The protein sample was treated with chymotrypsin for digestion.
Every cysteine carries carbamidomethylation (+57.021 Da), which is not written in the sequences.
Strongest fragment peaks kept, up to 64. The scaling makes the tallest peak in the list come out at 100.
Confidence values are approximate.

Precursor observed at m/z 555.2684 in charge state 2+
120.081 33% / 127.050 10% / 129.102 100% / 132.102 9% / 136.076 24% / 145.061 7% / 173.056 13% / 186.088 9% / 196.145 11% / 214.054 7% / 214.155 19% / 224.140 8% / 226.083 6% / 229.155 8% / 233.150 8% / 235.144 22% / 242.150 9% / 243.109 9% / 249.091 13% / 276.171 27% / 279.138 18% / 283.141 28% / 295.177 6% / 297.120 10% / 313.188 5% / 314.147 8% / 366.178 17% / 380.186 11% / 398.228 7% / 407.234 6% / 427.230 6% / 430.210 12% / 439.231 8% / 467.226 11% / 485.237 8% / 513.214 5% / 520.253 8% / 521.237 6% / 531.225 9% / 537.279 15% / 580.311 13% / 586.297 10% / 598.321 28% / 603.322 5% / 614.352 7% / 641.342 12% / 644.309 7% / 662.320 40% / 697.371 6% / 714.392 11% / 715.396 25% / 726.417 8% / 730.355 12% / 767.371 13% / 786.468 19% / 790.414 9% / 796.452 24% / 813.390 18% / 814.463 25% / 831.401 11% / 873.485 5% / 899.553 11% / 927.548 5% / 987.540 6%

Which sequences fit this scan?
GDFKPGQTM(ox)L
P(correct): 99%

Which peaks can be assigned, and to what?
imm F 120.08, y1 132.10, a2 145.06, b2 173.06, y2 279.14, int. PGQ 283.14, y3 380.19, b4-H2O 430.21, int. PGQTM(ox) 531.23, y6-CH4SO 598.32, y6-H2O 644.31, y6 662.32, y7-CH4SO 726.42, b7 730.36, y7 790.41, b8-H2O 813.39, b8 831.40, y8-CH4SO 873.49